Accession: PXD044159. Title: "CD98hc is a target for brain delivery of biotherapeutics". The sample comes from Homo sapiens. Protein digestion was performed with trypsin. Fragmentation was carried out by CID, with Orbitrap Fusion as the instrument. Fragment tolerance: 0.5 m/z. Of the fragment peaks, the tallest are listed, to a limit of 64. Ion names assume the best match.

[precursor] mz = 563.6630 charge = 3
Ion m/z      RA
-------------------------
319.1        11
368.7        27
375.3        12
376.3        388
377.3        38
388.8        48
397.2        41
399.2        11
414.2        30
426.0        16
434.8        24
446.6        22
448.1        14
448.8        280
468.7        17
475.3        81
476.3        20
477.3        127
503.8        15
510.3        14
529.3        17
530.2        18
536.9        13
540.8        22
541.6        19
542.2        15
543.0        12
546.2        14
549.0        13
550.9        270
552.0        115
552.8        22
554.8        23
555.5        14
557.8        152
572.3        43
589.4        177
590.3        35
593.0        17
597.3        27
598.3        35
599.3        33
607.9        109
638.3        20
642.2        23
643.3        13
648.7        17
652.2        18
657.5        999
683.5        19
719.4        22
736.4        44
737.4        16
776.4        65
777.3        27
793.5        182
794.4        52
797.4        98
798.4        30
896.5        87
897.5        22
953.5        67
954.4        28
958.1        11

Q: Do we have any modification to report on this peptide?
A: Affirmative: a TMT 6/10/11-plex tag on the N-terminus and a TMT 6/10/11-plex tag on K1.

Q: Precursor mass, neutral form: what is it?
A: 1687.967 Da. Working: subtract the proton mass 1.00728 from the m/z, then multiply by 3.

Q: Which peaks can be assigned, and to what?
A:
  376.3 y4
  377.3 y4 isotope
  475.3 y5
  476.3 y5 isotope
  550.9 b6^2+
  557.8 p-18^3+
  589.4 y6
  590.3 y6 isotope
  607.9 b7^2+
  657.5 b8^2+
  797.4 b3
  798.4 b3 isotope

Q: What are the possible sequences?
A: [TMT6plex]-K[TMT6plex]IPESSNVGGSR (prob. 85%)

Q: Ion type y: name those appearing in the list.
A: y4, y5 and y6.

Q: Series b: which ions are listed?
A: b3, b6, b7 and b8.

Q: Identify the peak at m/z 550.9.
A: Ion b6^2+ is the peak at m/z 550.9: the first 6 residues (KIPESS), charge 2+.